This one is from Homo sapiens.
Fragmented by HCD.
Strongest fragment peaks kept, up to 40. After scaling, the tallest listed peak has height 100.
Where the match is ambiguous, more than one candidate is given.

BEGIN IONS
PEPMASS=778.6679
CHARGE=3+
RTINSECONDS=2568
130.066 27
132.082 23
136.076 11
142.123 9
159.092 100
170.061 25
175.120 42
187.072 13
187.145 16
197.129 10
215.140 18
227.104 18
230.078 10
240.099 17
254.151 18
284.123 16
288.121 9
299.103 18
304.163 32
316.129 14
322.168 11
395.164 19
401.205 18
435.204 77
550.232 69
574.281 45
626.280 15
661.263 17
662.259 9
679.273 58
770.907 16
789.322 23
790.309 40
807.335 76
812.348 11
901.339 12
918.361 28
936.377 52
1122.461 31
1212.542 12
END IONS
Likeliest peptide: LTGEPEGLNDGEWEQEDMER - 99%
Modified residues: none; Precursor error: +2.8 ppm; Bond coverage: 10 of 19; Observed mass: 2332.982 Da; Residues whose order the peaks leave open: L1-T2, G3-E4, P5-E12
Matched peaks: 159.09: imm(W), 435.20: y3+, 807.34: y6+, 550.23: y4+, 679.27: y5+, 936.38: y7+, 175.12: y1+, 790.31: y6-NH3+, 304.16: y2+, 1122.46: y8+, 918.36: y7-H2O+, 789.32: y6-H2O+, 395.16: y6-H2O++, 227.10: int(EP), 215.14: b2+, 401.21: b4+, 254.15: b3-H2O+, 661.26: y5-H2O+, 187.15: a2+, 284.12: int(GEP), 626.28: int(PEGLND), 316.13: int(EW), 187.07: int(GE), 1212.54: b12+, 230.08: int(ND), 197.13: b2-H2O+, 288.12: int(TGE)